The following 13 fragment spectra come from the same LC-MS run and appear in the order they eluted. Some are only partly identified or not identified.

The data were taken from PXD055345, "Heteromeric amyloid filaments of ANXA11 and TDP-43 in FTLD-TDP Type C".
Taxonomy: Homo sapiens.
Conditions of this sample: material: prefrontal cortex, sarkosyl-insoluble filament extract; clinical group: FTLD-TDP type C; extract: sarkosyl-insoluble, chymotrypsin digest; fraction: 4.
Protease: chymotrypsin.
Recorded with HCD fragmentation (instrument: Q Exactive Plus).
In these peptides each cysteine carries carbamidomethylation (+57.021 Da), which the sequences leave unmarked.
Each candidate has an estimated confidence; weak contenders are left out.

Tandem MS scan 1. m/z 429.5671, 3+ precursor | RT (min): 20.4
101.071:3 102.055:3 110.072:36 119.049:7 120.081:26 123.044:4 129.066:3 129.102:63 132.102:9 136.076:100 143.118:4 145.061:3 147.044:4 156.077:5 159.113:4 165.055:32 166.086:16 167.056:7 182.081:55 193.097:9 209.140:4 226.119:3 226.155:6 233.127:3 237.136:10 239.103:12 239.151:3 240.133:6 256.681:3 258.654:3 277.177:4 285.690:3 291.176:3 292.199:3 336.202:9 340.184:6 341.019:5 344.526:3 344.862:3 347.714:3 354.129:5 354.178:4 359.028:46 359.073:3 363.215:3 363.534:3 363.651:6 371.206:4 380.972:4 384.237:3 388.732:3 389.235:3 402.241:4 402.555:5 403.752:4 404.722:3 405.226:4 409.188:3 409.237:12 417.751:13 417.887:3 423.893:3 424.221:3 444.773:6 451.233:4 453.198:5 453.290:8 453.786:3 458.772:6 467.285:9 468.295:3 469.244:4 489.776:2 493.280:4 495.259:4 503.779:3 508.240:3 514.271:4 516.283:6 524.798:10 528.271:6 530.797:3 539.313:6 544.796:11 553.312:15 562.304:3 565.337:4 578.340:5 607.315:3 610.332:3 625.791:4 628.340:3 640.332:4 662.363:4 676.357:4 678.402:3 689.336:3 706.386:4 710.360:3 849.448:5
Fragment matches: y1 182.081 | y2 239.103 | y3 354.129 | y4 453.198 | b3 371.206 | b7^2+ 417.751 | b8^2+ 467.285 | b9^2+ 524.798 | b10^2+ 553.312 | b2-H2O 239.151 | b2-NH3 240.133 | b2-H2O^2+ 120.081 | b3-NH3 354.178 | b5-NH3^2+ 291.176 | b7-NH3^2+ 409.237 | b8-NH3^2+ 458.772 | b9-NH3^2+ 516.283 | b10-NH3^2+ 544.796 | precursor-NH3^3+ 423.893 | internal-VH-CO 209.140 | internal-VH 237.136 | internal-VVH 336.202 | internal-VHVN(+0.98) 451.233 | Imm-Q 101.071 | Imm-H 110.072 | Imm-Y 136.076
Peptide call: KQNKVVHVN(+0.98)GY
Assignment confidence: 0.99
PTMs: deamidation on N9
Neutral mass: 1285.679 Da
Residues the ladder does not order: K1-N3, K4-H7

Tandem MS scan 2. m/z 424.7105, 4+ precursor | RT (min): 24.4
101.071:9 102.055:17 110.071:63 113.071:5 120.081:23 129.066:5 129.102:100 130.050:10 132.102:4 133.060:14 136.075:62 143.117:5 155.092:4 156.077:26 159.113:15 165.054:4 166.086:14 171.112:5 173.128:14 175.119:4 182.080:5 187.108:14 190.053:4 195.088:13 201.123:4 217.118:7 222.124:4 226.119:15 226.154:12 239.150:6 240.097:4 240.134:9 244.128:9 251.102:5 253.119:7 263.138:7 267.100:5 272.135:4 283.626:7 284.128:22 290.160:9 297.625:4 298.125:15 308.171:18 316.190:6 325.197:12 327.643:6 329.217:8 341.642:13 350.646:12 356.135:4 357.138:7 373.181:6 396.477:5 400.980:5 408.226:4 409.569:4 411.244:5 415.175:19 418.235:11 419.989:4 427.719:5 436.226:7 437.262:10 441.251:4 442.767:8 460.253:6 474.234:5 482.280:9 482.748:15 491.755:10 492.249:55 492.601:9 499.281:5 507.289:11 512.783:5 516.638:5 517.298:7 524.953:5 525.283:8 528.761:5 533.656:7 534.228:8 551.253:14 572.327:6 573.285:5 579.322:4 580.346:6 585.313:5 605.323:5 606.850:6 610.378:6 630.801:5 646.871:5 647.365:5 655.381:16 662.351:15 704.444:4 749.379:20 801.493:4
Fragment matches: y1 156.077 | y3 411.244 | y4 482.280 | y5 610.378 | y8^2+ 491.755 | y9^2+ 573.285 | y10^2+ 630.801 | b2 195.088 | b3 308.171 | b4 436.226 | b5 551.253 | y7-H2O^2+ 418.235 | y8-H2O^2+ 482.748 | b3-H2O 290.160 | b5-NH3 534.228 | Imm-Q 101.071 | Imm-E 102.055 | Imm-H 110.071 | Imm-Y 136.075
Peptide call: HGIQDYEENKARVH
Assignment confidence: 0.99
PTMs: none
Neutral mass: 1694.813 Da
Peptide ends: one end was not made by the enzyme
Residues the ladder does not order: H1-G2, E7-N9, R12-V13

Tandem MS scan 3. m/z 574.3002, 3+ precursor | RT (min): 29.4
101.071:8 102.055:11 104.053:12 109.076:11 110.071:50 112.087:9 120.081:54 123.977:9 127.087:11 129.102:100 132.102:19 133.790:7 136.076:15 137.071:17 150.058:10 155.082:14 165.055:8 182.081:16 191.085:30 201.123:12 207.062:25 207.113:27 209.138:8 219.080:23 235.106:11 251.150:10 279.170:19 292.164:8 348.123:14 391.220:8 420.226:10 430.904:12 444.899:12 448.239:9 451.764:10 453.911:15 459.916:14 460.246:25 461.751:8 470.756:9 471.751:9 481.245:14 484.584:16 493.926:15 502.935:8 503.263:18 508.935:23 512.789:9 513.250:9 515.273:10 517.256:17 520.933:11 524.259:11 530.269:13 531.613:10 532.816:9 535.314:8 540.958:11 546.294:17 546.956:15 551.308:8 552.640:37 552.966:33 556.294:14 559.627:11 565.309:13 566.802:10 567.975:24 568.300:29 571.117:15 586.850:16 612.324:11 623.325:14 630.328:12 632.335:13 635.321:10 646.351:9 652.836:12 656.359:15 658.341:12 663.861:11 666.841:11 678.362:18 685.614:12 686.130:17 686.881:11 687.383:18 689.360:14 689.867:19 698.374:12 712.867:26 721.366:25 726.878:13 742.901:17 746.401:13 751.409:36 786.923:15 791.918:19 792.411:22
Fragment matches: y1 132.102 | y2 279.170 | y4 503.263 | y10^2+ 586.850 | y12^2+ 686.881 | y13^2+ 751.409 | y14^2+ 786.923 | b2 219.080 | b3 348.123 | b13^2+ 721.366 | y13-NH3^2+ 742.901 | b2-CH4SO 155.082 | a2 191.085 | Imm-E 102.055 | Imm-M 104.053 | Imm-H 110.071 | Imm-R-NH3 112.087 | Imm-F 120.081 | y12^2+ iso1 687.383
Peptide call: M(+15.99)AEAEKRVKASHSFL via the M+1 peak
Assignment confidence: 0.99
PTMs: oxidation on M1
Neutral mass: 1719.879 Da (M+1 peak)
Residues the ladder does not order: A4-E5, K6-S11, H12-S13

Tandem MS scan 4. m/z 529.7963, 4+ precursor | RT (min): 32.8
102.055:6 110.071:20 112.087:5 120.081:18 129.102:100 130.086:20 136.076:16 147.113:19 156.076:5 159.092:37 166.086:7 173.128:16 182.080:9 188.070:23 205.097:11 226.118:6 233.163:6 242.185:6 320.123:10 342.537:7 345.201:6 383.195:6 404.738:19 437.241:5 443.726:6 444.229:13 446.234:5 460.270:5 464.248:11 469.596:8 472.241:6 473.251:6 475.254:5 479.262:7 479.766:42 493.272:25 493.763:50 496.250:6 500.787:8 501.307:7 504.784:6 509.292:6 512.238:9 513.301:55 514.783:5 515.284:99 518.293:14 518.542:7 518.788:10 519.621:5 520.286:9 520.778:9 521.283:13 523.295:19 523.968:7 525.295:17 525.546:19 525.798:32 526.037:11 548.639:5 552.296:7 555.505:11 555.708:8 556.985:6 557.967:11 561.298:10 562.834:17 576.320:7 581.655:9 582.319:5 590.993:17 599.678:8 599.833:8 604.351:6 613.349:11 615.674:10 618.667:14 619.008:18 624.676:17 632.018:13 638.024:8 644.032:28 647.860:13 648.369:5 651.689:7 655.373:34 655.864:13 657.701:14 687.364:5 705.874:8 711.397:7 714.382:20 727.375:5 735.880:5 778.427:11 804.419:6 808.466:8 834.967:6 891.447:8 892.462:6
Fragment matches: y1 205.097 | y2 320.123 | y4 561.298 | y5^2+ 345.201 | y6 804.419 | y7 891.447 | y7^2+ 446.234 | b10^2+ 513.301 | b10^3+ 342.537 | b11^2+ 562.834 | b12^2+ 613.349 | b14^2+ 714.382 | b15^2+ 778.427 | b16^2+ 834.967 | b16^3+ 556.985 | b17^3+ 599.678 | b18^3+ 638.024 | b10-NH3^2+ 504.784 | b12-H2O^2+ 604.351 | b13-H2O^2+ 647.860 | b13-NH3^2+ 648.369 | b14-NH3^2+ 705.874 | precursor-H2O^4+ 525.295 | precursor-NH3^4+ 525.546 | Imm-R-NH3 112.087 | Imm-W 159.092 | precursor-NH3^4+ iso1 525.798
Peptide call: KARGKRVGGDVTSDKLKDW
Assignment confidence: 0.99
PTMs: none
Neutral mass: 2115.156 Da
Peptide ends: one end was not made by the enzyme
Residues the ladder does not order: K1-D10

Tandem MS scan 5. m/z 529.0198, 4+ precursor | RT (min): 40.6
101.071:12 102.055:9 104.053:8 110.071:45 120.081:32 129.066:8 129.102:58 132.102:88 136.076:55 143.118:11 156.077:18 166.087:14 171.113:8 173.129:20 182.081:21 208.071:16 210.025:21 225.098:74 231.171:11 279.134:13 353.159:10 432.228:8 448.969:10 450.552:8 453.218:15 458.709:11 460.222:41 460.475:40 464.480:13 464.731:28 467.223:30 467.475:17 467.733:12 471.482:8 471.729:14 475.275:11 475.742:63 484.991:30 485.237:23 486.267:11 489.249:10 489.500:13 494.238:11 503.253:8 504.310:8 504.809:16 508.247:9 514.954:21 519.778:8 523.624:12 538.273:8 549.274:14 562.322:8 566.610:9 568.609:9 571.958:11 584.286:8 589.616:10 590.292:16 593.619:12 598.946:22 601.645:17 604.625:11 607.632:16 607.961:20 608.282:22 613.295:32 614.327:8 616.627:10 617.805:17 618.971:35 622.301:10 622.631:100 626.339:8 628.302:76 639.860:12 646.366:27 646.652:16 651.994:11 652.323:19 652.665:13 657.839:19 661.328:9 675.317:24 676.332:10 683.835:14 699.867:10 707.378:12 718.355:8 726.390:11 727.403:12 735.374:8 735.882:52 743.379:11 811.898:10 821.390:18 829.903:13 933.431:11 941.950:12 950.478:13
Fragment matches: y1 132.102 | y2 231.171 | b2 225.098 | b3 353.159 | b8 950.478 | b8^2+ 475.742 | b9^2+ 549.274 | b10^2+ 617.805 | b11^2+ 675.317 | b11^3+ 450.552 | b14^3+ 566.610 | b15^3+ 604.625 | b16^2+ 941.950 | b16^3+ 628.302 | b17^3+ 661.328 | b8-NH3^2+ 467.223 | b13-H2O^2+ 811.898 | b16-NH3^2+ 933.431 | Imm-Q 101.071 | Imm-H 110.071 | Imm-F 120.081 | Imm-Y 136.076
Peptide call: SHQKRTPDFHDKYGNAVL
Assignment confidence: 0.99
PTMs: none
Neutral mass: 2112.050 Da
Peptide ends: one end was not made by the enzyme
Residues the ladder does not order: S1-H2, K4-D8, K12-G14

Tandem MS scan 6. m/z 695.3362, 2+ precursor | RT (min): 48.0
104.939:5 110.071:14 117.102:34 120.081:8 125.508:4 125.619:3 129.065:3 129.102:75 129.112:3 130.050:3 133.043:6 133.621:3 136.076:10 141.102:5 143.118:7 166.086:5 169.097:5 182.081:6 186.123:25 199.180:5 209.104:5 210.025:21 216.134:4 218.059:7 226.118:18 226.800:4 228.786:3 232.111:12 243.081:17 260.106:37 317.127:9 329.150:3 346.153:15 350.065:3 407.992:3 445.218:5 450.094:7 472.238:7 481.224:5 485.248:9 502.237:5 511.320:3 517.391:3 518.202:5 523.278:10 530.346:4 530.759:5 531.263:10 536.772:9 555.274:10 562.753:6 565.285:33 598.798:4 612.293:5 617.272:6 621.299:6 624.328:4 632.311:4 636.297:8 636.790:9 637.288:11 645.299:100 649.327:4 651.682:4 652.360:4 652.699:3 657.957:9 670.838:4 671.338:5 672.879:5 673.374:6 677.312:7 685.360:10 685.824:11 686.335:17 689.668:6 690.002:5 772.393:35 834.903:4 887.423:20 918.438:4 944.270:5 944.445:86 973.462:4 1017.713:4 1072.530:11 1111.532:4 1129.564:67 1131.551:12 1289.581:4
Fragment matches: y1 166.086 | y2 329.150 | y3 485.248 | y5 685.360 | y6 772.393 | y7 887.423 | y8 944.445 | y9 1072.530 | y9^2+ 536.772 | y10 1129.564 | y10^2+ 565.285 | y11 1289.581 | y11^2+ 645.299 | b2 260.106 | b3 317.127 | b4 445.218 | b5 502.237 | b6 617.272 | b10^2+ 530.759 | b11^2+ 612.293 | y10-H2O 1111.532 | y11-H2O^2+ 636.297 | y11-NH3^2+ 636.790 | a2 232.111 | precursor-H2O^2+ 685.824 | internal-GK 186.123 | internal-CG 218.059 | internal-CGK 346.153 | Imm-F 120.081 | Imm-R 129.112 | Imm-C(cam) 133.043 | Imm-Y 136.076 | b10^2+ iso1 531.263 | y11-NH3^2+ iso1 637.288
Peptide call: VCGKGDSSIRYF via the M+1 peak
Assignment confidence: 0.99
PTMs: only the fixed ones
Neutral mass: 1388.658 Da (M+1 peak)
Residues the ladder does not order: S8-I9

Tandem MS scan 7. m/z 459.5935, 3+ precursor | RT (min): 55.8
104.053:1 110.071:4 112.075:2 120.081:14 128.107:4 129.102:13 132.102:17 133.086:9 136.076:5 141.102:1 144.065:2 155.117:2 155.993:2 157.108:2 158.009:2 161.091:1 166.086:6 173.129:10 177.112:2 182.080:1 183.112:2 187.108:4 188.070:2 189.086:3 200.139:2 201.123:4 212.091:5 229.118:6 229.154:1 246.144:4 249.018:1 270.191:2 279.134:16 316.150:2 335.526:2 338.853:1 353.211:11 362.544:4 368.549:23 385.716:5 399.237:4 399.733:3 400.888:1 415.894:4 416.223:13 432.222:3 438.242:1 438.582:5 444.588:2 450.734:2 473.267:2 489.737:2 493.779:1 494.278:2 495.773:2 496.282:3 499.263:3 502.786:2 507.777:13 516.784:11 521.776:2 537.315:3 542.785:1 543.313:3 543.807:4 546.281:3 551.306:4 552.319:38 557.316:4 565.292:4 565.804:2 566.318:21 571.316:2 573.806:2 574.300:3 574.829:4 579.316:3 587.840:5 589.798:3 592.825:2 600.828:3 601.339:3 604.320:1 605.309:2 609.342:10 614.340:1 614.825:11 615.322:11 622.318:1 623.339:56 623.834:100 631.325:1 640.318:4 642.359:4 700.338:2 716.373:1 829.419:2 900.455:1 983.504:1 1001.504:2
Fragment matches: y1 132.102 | y2 246.144 | y5 579.316 | b2 270.191 | b3 399.237 | b5 642.359 | b6^2+ 399.733 | b7^2+ 473.267 | b8^2+ 516.784 | b9^2+ 566.318 | b10^2+ 623.339 | y2-NH3 229.118 | b8-H2O^2+ 507.777 | b9-H2O^2+ 557.316 | b10-H2O^2+ 614.340 | b10-NH3^2+ 614.825 | Imm-F 120.081 | b10-NH3^2+ iso1 615.322
Peptide call: RLEKDRFSVNL
Assignment confidence: 0.99
PTMs: none
Neutral mass: 1375.759 Da
Peptide ends: one end was not made by the enzyme
Residues the ladder does not order: R1-L2, K4-D5

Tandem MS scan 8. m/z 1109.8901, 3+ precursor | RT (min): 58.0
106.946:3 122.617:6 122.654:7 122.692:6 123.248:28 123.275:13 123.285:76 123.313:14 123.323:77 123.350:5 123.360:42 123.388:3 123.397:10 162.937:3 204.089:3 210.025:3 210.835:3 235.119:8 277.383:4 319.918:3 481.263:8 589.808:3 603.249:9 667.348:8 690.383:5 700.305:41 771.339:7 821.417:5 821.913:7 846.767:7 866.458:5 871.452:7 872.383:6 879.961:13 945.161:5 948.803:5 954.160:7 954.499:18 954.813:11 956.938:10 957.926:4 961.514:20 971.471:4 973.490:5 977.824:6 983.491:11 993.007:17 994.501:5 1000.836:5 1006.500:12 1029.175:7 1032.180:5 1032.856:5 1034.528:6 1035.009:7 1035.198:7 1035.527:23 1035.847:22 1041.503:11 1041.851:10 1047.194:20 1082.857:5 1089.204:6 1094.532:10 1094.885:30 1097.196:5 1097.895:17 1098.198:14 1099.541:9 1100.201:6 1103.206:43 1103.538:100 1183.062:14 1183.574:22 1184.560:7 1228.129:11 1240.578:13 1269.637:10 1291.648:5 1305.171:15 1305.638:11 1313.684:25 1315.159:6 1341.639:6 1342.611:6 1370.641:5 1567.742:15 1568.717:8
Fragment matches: y5 603.249 | y6 700.305 | y7 771.339 | y8 872.383 | y12 1240.578 | y13 1341.639 | y15 1567.742 | y23^2+ 1183.062 | b5 690.383 | b7 961.514 | b7^2+ 481.263 | b10^2+ 667.348 | b15^2+ 879.961 | b17^2+ 993.007 | b24^2+ 1313.684 | b14-H2O^2+ 821.417 | b14-NH3^2+ 821.913 | b15-NH3^2+ 871.452 | b18-H2O^2+ 1034.528 | b18-NH3^2+ 1035.009 | b23-NH3^2+ 1269.637 | b24-NH3^2+ 1305.171 | precursor-H2O^3+ 1103.206 | precursor-NH3^3+ 1103.538 | y23^2+ iso1 1183.574
Peptide call: KIYRERDSERAPASVPETPTAVTAPHSSSW via the M+2 peak
Assignment confidence: 0.90
PTMs: none
Neutral mass: 3326.648 Da (M+2 peak)
Residues the ladder does not order: K1-E5, R6-D7, S8-R10, A11-V15, P16-E17, P19-V22, H26-W30

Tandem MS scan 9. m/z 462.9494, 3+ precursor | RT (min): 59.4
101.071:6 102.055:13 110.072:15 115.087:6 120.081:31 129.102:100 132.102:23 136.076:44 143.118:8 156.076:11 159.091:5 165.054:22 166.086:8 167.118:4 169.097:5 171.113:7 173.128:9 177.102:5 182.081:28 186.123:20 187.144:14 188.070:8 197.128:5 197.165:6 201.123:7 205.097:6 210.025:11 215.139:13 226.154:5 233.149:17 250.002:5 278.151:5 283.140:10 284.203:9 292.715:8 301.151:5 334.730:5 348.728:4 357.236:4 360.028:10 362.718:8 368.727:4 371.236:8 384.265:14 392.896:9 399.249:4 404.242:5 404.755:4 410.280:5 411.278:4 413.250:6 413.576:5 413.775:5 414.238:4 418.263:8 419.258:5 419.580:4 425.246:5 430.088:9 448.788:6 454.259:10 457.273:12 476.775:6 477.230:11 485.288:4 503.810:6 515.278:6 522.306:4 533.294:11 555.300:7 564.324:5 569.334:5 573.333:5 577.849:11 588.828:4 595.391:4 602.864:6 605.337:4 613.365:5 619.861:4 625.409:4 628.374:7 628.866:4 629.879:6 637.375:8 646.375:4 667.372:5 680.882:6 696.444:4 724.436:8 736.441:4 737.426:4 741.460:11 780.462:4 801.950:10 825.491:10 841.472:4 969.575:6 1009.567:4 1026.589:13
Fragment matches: y1 132.102 | y2 233.149 | y4 418.263 | y5 533.294 | y6 646.375 | y10^2+ 573.333 | y11^2+ 629.879 | b6 741.460 | b6^2+ 371.236 | b8 969.575 | b8^2+ 485.288 | b9 1026.589 | b10^2+ 577.849 | b11^2+ 628.374 | y2-H2O 215.139 | y4-NH3^2+ 201.123 | y5-H2O 515.278 | y10-H2O^2+ 564.324 | b5-NH3 595.391 | b6-NH3 724.436 | b6-NH3^2+ 362.718 | b7-NH3^2+ 419.258 | b8-NH3^2+ 476.775 | b9-NH3 1009.567 | b10-NH3^2+ 569.334 | b11-NH3^2+ 619.861 | precursor-NH3^3+ 457.273 | internal-DGK 301.151 | internal-LDGK 414.238 | Imm-E 102.055
Peptide call: KIRTIELDGKTI
Assignment confidence: 0.99
PTMs: none
Neutral mass: 1385.826 Da
Peptide ends: one end was not made by the enzyme
Residues the ladder does not order: R3-E6

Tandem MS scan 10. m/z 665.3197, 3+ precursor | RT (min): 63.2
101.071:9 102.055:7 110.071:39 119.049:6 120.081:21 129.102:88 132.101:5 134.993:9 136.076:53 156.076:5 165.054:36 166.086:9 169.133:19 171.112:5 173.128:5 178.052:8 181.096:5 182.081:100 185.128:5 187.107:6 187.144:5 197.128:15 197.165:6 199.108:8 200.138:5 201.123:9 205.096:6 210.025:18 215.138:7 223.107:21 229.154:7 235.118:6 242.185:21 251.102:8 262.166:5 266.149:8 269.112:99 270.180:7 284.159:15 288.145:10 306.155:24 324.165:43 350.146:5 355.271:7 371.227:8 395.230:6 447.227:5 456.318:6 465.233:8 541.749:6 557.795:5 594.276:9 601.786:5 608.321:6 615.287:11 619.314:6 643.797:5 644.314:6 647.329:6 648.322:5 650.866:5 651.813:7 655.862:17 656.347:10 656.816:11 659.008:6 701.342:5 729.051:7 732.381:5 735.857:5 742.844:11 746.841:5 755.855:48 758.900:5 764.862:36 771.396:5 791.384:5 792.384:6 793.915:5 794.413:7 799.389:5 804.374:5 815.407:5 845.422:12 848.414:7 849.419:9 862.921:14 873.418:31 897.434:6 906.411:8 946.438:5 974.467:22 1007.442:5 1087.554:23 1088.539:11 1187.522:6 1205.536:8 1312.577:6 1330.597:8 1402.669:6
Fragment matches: y1 182.081 | y2 269.112 | y4 465.233 | b2 187.107 | b3 324.165 | b6 619.314 | b10^2+ 541.749 | b11^2+ 615.287 | b14^2+ 764.862 | b16^2+ 862.921 | y2-H2O 251.102 | y4-H2O 447.227 | b3-H2O 306.155 | b14-H2O^2+ 755.855 | b15-H2O^2+ 804.374 | b17-H2O^2+ 897.434 | internal-PV-CO 169.133 | internal-PT-CO 171.112 | internal-PT-H2O 181.096 | internal-PV 197.128 | internal-PT 199.108 | internal-HP 235.118 | internal-PVS-H2O 266.149 | internal-PVS 284.159 | internal-PTPV 395.230 | Imm-H 110.071 | Imm-F 120.081 | Imm-Y 136.076
Peptide call: VSHPPTPNDHFTPTPVSY via the M+1 peak
Assignment confidence: 0.99
PTMs: none
Neutral mass: 1992.937 Da (M+1 peak)
Residues the ladder does not order: V1-S2, P4-T6, P7-H10, T12-T14, P15-V16

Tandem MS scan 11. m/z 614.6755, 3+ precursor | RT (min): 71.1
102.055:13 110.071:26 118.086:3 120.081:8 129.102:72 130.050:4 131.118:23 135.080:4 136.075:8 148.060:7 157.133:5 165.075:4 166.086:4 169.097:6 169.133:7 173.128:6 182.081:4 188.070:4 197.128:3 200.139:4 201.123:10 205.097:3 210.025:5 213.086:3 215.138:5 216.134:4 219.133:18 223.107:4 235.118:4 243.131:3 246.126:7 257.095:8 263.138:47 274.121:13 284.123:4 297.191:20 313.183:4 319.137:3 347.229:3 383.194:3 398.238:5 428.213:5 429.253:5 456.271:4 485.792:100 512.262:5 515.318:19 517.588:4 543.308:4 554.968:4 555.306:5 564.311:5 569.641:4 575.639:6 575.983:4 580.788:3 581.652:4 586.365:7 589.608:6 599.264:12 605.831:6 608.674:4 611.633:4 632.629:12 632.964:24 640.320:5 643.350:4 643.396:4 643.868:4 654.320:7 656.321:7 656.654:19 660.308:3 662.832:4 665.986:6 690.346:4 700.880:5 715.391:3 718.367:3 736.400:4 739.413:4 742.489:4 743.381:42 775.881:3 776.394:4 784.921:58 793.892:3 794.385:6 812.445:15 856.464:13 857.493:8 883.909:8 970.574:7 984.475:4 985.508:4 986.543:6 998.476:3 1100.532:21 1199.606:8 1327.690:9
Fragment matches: y1 118.086 | y2 219.133 | y3 347.229 | y5 515.318 | y7 742.489 | y8^2+ 429.253 | y9 986.543 | b3 456.271 | b4 543.308 | b6 743.381 | b7 856.464 | b8 985.508 | b9 1100.532 | b10 1199.606 | b11 1327.690 | b14^2+ 812.445 | y2-H2O 201.123 | y11-H2O^2+ 605.831 | a6 715.391 | precursor-H2O^3+ 608.674 | internal-KPA 297.191 | internal-PAKT 398.238 | Imm-E 102.055
Peptide call: RWLSAEIEDVKPAKTV
Assignment confidence: 0.99
PTMs: none
Neutral mass: 1841.005 Da
Peptide ends: one end was not made by the enzyme
Residues the ladder does not order: R1-L3, A5-E6, P12-A13

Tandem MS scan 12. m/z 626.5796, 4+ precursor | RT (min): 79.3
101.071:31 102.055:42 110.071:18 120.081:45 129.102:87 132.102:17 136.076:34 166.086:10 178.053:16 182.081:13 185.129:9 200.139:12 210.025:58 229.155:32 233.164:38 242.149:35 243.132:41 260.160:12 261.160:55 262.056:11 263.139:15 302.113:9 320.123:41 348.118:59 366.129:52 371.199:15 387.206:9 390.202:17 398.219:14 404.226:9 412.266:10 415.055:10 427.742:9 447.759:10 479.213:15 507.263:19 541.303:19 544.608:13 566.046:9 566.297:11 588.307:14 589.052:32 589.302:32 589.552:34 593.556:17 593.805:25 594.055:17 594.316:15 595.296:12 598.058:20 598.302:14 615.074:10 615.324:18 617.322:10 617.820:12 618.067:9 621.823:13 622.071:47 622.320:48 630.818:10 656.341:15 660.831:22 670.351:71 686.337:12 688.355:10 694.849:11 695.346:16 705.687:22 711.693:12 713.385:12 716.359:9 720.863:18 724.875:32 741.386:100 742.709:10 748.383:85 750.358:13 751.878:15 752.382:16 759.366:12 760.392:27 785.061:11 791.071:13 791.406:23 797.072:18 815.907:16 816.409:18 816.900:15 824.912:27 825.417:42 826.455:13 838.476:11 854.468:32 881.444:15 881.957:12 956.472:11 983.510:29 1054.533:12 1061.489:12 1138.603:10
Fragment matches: y1 132.102 | y2 260.160 | y10^2+ 660.831 | y11^2+ 724.875 | y12^2+ 760.392 | y12^3+ 507.263 | y13^2+ 824.912 | y14^2+ 881.444 | b4 412.266 | b5 541.303 | b6 670.351 | b7 741.386 | b7^2+ 371.199 | b8 854.468 | b8^2+ 427.742 | b9 983.510 | b10 1054.533 | b12^2+ 656.341 | b13^2+ 720.863 | b18^3+ 705.687 | b19^3+ 748.383 | b20^3+ 791.071 | y2-H2O 242.149 | y2-NH3 243.132 | y11-NH3^2+ 716.359 | y12-NH3^2+ 751.878 | y13-H2O^2+ 815.907 | y13-NH3^2+ 816.409 | precursor-H2O^4+ 621.823 | precursor-NH3^4+ 622.071 | Imm-Q 101.071 | Imm-E 102.055 | Imm-F 120.081 | precursor-NH3^4+ iso1 622.320 | y12-NH3^2+ iso1 752.382 | b20^3+ iso1 791.406 | y13^2+ iso1 825.417
Peptide call: ARALEEALEAKEEFERQNKQL via the M+1 peak
Assignment confidence: 0.99
PTMs: none
Neutral mass: 2502.289 Da (M+1 peak)
Residues the ladder does not order: A1-L4, F14-N18

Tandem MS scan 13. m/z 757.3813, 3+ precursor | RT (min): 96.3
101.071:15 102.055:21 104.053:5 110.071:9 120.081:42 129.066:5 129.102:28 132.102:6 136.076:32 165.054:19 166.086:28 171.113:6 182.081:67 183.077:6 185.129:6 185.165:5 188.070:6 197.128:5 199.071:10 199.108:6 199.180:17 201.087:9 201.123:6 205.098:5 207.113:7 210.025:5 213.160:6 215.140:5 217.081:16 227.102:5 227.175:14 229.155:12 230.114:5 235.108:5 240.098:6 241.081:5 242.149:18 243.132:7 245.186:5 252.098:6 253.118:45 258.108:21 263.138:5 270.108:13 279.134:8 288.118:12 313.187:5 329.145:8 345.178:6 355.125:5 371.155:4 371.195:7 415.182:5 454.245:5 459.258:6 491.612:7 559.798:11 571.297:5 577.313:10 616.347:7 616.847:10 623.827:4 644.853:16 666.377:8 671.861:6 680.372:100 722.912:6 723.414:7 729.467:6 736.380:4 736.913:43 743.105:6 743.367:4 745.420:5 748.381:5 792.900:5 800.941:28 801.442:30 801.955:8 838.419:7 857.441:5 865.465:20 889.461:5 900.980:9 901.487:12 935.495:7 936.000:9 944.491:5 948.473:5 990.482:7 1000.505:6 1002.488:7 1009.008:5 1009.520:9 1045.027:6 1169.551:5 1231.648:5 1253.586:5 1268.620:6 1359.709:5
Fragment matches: y1 182.081 | y2 253.118 | b3 345.178 | b10^2+ 559.798 | b11^2+ 616.347 | b12^2+ 644.853 | b13^2+ 680.372 | b14^2+ 736.913 | b15^2+ 800.941 | b16^2+ 865.465 | b17^2+ 900.980 | b18^2+ 944.491 | y2-H2O 235.108 | b13-NH3^2+ 671.861 | b18-H2O^2+ 935.495 | b19-NH3^2+ 1000.505 | internal-GA 129.066 | internal-IG 171.113 | internal-EA-H2O 183.077 | internal-AI 185.129 | internal-TD-H2O 199.071 | internal-EA 201.087 | internal-TD 217.081 | internal-SAA 230.114 | internal-QE-H2O 240.098 | internal-LQ 242.149 | internal-QE 258.108 | internal-EAS-H2O 270.108 | internal-EAS 288.118 | internal-ALQ 313.187 | internal-QEA 329.145 | Imm-Q 101.071 | Imm-E 102.055 | Imm-F 120.081 | Imm-Y 136.076 | b11^2+ iso1 616.847 | b15^2+ iso1 801.442 | b17^2+ iso1 901.487 | b18-H2O^2+ iso1 936.000
Peptide call: KTDLRFQSAAIGALQEASEAY via the M+1 peak
Assignment confidence: 0.45
Next best: something unlisted [0.55]
Neutral mass: 2269.122 Da (M+1 peak)